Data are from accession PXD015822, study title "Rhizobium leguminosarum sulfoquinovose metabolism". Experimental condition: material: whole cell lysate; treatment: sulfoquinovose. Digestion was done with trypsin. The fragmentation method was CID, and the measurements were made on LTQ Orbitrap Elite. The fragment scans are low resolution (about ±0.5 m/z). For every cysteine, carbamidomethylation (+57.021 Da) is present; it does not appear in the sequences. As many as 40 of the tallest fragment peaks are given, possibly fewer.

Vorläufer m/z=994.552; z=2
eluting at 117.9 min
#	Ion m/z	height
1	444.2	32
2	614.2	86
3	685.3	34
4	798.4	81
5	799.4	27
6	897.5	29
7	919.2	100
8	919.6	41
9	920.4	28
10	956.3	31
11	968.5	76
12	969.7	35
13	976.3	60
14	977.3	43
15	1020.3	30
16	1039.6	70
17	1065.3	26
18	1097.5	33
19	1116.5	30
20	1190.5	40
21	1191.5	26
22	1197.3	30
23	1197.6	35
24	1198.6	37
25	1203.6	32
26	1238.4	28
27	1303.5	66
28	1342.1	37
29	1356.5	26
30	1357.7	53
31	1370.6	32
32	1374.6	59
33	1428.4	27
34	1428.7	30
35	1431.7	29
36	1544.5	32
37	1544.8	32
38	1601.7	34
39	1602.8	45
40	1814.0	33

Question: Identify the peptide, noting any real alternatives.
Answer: LVEAFACGTAAVLAGIGLVR - very high

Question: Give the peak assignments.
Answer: 444.2 y4 | 614.2 y6 | 685.3 y7 | 798.4 y8 | 799.4 y8 isotope | 897.5 y9 | 968.5 y10 | 969.7 y10 isotope | 1020.3 b10 | 1039.6 y11 | 1190.5 b12 | 1191.5 b12 isotope | 1197.6 y13 | 1303.5 b13 | 1356.5 b14-H2O | 1357.7 y14 | 1374.6 b14 | 1428.7 y15 | 1431.7 b15 | 1544.8 b16 | 1601.7 b17 | 1814.0 b19

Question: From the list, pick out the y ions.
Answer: y4, y6, y7, y8, y9, y10, y11, y13, y14 and y15.

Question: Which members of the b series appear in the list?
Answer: b10, b12, b13, b14, b15, b16, b17 and b19.

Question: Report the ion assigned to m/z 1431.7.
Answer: Ion: b15. m/z: 1431.7. Corresponds to the first 15 residues (LVEAFACGTAAVLAG), charge 1+.

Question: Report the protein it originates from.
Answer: Branched-chain-amino-acid aminotransferase (A4U53_35445, A0A179B8V8, Rhizobium leguminosarum), residues 303 to 322 (not unique: other genes encoding it, 21).